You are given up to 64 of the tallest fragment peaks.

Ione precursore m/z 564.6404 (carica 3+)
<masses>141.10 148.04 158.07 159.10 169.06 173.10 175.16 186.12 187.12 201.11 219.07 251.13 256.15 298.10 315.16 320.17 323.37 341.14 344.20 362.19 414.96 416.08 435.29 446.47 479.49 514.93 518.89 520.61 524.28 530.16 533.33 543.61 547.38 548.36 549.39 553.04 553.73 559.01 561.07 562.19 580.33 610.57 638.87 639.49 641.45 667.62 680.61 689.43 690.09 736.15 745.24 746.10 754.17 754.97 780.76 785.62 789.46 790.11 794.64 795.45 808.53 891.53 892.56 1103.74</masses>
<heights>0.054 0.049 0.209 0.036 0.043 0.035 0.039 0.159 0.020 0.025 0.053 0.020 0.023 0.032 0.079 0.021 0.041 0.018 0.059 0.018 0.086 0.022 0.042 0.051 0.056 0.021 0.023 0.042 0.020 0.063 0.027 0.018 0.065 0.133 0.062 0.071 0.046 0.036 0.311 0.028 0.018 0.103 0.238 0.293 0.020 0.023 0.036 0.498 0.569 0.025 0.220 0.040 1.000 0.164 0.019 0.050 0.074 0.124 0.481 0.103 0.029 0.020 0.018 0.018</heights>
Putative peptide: NAETGVYEGLLTIRR (confident, 99%)
Mods: none
Monoisotopic mass: 1690.9002 Da
Precursor mass error: -0.5 ppm
Matched intensity: 49%
Cleavages seen: 9 of 14
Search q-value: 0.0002
Residues the ladder does not order: G9-R14
Assignments: 175.16 (y1) | 414.96 (y7^2) | 479.49 (y8^2) | 561.07 (y9^2) | 610.57 (y10^2) | 638.87 (y11^2) | 689.43 (y12^2) | 754.17 (y13^2) | 789.46 (y14^2) | 186.12 (b2) | 315.16 (b3) | 169.06 (b2-NH3) | 298.10 (b3-NH3) | 158.07 (a2 or y1-NH3) | 745.24 (y13-H2O^2 or y13-NH3^2)

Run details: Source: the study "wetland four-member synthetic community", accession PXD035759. Cell pellets lysed in SDS/DTT buffer at 60 °C, TCA/acetone precipitation, filter-aided sample preparation with Trypsin/LysC digestion; 2D-LC-MS/MS, label-free, on an Orbitrap instrument. Recorded for this sample: organism: Ruminiclostridium cellulolyticum + Desulfovibrio vulgaris + Methanospirillum hungatei + Methanosaeta concilii; strain: H10 + Hildenborough + JF-1 + GP6; material: cells (quad-culture cell pellet); medium: modified VM medium with 10 g/L cellulose. Protease: trypsin. Mass spectrometer: LTQ Orbitrap Elite. Fragmentation method: HCD. The fragment scans are low resolution (about ±0.5 m/z).